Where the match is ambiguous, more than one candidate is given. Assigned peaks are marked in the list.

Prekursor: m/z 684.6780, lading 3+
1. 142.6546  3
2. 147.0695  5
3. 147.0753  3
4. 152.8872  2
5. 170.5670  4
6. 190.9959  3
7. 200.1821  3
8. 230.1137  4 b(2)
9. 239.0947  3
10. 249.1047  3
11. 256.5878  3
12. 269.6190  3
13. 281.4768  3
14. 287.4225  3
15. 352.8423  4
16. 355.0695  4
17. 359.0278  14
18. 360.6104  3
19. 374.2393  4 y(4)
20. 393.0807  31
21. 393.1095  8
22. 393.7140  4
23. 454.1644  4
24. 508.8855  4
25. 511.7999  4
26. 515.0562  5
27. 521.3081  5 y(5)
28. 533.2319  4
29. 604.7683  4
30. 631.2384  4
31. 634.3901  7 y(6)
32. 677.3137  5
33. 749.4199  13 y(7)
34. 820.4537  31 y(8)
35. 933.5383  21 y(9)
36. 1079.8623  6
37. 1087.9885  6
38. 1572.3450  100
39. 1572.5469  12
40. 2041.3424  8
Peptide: TQSGGASSSAADVLADIFGGIK
Match confidence: fairly high
Calculated monoisotopic mass: 2051.0171 Da
Precursor mass error: -2.4 ppm
Backbone bonds with an ion: 7 of 21
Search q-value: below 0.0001
Protein: AP complex subunit beta (A0A3Q0KED0)
Protein positions: 720-741
Species: Schistosoma mansoni
Residues the ladder does not order: T1-Q2, S3-V13, G19-K22

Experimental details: Organism of origin: Schistosoma mansoni. Sample conditions: material: esophageal fragment of adult worm; time: adult, 45 days after mouse infection. The digest was prepared with trypsin. Instrument for these spectra: Q Exactive HF.